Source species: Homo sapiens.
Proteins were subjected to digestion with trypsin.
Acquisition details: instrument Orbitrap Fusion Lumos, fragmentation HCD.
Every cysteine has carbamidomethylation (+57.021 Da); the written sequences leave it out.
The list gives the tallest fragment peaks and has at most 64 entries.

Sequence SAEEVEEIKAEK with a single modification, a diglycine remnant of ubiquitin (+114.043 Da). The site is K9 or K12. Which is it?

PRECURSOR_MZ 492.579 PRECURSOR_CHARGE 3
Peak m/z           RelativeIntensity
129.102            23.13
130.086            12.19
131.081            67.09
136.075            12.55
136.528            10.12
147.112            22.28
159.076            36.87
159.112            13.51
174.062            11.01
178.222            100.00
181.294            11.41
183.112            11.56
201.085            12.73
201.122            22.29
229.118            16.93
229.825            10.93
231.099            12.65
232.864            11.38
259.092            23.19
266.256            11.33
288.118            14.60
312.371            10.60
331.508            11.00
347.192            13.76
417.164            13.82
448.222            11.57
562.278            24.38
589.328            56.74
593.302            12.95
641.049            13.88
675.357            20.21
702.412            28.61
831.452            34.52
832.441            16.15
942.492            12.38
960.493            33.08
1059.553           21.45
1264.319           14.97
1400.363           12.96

The answer is K9, corresponding to SAEEVEEIK(gg)AEK. When tested against y1 at 147.112 and y3 at 347.192, the placement at K9 holds and the placement at K12 does not.

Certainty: 99%
Ion assignments: y1-H2O 129.102, y1-NH3 130.086, a2 131.081, y1 147.112, b2 159.076, int. AE 201.085, int. EV-CO 201.122, int. EV 229.118, int. EE-CO 231.099, int. EE 259.092, b3 288.118, y3 347.192, b4 417.164, y4 589.328, y5 702.412, y6 831.452, y7-H2O 942.492, y7 960.493, y8 1059.553